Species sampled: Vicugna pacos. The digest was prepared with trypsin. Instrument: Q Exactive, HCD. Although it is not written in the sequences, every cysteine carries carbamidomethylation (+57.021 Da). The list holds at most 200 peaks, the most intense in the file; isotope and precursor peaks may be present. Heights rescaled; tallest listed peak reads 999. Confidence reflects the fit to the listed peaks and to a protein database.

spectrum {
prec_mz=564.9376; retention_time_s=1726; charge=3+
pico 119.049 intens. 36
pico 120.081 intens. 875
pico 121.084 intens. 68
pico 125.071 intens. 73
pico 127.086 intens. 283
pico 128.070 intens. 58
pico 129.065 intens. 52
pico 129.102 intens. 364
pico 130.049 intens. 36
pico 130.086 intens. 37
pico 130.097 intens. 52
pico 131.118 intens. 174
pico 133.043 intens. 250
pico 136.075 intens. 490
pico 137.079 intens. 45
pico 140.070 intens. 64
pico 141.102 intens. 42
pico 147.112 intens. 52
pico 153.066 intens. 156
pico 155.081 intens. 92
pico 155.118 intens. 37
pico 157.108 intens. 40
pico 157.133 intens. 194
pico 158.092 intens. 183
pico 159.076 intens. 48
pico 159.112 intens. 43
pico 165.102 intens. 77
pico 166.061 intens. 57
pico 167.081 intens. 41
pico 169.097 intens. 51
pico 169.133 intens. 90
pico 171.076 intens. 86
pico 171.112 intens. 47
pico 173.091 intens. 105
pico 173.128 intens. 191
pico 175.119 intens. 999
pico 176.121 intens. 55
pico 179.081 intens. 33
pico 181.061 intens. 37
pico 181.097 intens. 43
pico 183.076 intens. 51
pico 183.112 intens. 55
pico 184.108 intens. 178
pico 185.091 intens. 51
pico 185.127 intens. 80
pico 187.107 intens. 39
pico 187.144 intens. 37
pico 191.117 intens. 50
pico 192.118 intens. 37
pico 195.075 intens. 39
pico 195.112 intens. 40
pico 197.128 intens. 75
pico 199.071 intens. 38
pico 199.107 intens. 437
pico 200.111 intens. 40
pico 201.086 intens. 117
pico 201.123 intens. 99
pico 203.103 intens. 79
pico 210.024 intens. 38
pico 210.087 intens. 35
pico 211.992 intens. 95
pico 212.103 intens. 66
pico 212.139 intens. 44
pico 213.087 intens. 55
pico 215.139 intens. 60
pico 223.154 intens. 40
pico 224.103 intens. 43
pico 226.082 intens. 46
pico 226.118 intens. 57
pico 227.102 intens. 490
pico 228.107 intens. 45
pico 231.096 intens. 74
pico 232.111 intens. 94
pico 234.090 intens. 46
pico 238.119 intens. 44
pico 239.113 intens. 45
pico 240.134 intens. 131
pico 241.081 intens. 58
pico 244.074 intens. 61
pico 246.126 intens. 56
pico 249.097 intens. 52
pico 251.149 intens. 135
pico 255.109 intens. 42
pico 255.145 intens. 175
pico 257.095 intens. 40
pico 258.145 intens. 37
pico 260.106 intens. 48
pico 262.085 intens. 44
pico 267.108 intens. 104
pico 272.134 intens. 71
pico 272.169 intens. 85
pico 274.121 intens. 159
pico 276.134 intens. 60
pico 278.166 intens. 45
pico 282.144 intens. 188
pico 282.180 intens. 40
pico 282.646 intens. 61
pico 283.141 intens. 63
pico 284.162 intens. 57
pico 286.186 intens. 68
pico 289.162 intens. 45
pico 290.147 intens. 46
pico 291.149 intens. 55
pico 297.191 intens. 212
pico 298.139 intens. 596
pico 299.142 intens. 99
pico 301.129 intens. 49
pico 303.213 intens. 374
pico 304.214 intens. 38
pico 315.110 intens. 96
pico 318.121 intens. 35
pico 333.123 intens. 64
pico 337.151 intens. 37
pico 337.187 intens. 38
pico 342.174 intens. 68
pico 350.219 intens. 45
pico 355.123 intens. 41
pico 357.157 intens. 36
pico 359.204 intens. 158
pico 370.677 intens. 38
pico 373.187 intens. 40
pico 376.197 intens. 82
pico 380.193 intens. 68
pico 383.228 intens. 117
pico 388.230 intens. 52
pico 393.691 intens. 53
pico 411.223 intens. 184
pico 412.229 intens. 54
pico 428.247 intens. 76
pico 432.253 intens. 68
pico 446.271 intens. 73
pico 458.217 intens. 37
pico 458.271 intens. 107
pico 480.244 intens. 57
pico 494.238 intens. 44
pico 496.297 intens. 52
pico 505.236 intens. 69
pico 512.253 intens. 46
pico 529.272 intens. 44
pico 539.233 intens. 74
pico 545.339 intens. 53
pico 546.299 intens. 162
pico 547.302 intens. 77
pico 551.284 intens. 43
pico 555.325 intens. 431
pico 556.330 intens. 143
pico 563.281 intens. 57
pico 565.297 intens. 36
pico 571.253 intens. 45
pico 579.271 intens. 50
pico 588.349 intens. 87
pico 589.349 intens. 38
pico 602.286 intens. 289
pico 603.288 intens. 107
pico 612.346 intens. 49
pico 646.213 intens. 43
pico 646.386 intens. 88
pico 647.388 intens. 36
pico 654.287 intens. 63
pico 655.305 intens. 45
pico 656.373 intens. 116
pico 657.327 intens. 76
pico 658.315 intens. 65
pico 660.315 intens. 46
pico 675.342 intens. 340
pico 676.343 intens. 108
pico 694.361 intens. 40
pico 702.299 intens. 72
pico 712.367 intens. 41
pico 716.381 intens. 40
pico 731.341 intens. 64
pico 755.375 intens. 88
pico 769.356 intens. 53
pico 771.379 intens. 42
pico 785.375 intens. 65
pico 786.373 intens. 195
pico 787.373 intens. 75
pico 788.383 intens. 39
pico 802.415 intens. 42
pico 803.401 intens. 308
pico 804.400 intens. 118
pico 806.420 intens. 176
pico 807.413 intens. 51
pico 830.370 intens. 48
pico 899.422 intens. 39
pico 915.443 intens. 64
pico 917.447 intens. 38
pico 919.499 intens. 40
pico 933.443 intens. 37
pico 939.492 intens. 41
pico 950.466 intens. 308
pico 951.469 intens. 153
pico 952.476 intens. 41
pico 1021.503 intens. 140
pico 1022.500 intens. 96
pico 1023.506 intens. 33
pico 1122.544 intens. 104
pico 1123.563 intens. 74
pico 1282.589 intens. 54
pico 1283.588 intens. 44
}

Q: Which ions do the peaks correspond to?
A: immonium F (120.08), immonium F isotope (121.08), immonium C(cam) (133.04), internal TA-H2O (155.08), y(1)-H2O (157.11), internal AL-CO (157.13), y(1)-NH3 (158.09), internal TA (173.09), y(1) (175.12), y(1) isotope (176.12), internal EA-H2O (183.08), internal AL (185.13), a(2) (199.11), a(2) isotope (200.11), internal EA (201.09), b(2) (227.10), b(2) isotope (228.11), internal CT-CO (234.09), internal EK-H2O (240.13), internal CT-H2O (244.07), internal LC-CO (246.13), internal EK (258.15), internal CT (262.09), internal LC (274.12), internal FQ (276.13), y(2)-NH3 (286.19), b(3) (298.14), b(3) isotope (299.14), y(2) (303.21), y(2) isotope (304.21), internal CTA-H2O (315.11), internal CTA (333.12), a(4) (383.23), y(6)-NH3++ (393.69), b(4) (411.22), b(4) isotope (412.23), y(3) (432.25), y(4)-NH3 (529.27), y(4) (546.30), y(4) isotope (547.30), b(5) (571.25), b(6)-H2O (654.29), y(5)-H2O (657.33), y(5)-NH3 (658.32), y(5) (675.34), y(5) isotope (676.34), y(6)-NH3 (786.37), y(6)-NH3 isotope (787.37), y(6)-NH3 2nd isotope (788.38), y(6) (803.40), y(6) isotope (804.40), y(7)-NH3 (933.44), y(7) (950.47), y(7) isotope (951.47), y(7) 2nd isotope (952.48), y(8) (1021.50), y(8) isotope (1022.50), y(8) 2nd isotope (1023.51), y(9) (1122.54), y(10) (1282.59), y(10) isotope (1283.59)

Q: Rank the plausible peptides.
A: PEALCTAFQENEKR
How sure: 99%
Could also be: none in contention

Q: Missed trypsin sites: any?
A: 1 found, after K13.

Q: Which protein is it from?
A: Albumin (ALB, A0A6I9IHM8), residues 143 to 156.

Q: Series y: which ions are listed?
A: y1, y2, y3, y4, y5, y6, y7, y8, y9 and y10.